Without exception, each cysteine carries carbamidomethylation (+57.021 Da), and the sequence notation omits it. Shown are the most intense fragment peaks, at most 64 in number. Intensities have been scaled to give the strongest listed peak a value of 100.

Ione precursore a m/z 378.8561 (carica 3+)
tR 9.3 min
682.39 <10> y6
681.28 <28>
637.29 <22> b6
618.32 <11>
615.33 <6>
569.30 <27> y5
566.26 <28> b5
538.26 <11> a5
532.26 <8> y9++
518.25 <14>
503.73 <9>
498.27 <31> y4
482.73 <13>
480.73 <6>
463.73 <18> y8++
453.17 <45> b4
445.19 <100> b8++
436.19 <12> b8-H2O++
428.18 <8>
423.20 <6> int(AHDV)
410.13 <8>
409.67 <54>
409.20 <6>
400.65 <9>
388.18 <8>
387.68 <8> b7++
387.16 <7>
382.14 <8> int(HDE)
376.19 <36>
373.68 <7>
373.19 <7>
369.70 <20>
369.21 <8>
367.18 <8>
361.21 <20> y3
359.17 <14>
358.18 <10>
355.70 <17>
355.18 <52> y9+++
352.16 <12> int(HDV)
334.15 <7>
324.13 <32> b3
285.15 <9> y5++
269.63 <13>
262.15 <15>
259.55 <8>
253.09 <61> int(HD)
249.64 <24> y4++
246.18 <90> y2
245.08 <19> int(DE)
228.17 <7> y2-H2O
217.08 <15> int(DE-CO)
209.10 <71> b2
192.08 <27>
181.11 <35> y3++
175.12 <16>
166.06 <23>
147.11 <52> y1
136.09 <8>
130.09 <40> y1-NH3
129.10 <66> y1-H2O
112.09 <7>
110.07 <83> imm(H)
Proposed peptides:
1) AHDEIAHDVK - almost certain, 99%
Modifications: none
Chemical formula: C48H75N15O17
Calculated monoisotopic mass: 1133.5465 Da
Bond coverage: 9 of 9
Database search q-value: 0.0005

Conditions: Conditions of this sample: material: biological traces on historical clothing; extract: SDS-PAGE single band, trypsin digest. Proteins were cut into peptides with trypsin. Spectra were acquired on Orbitrap Astral.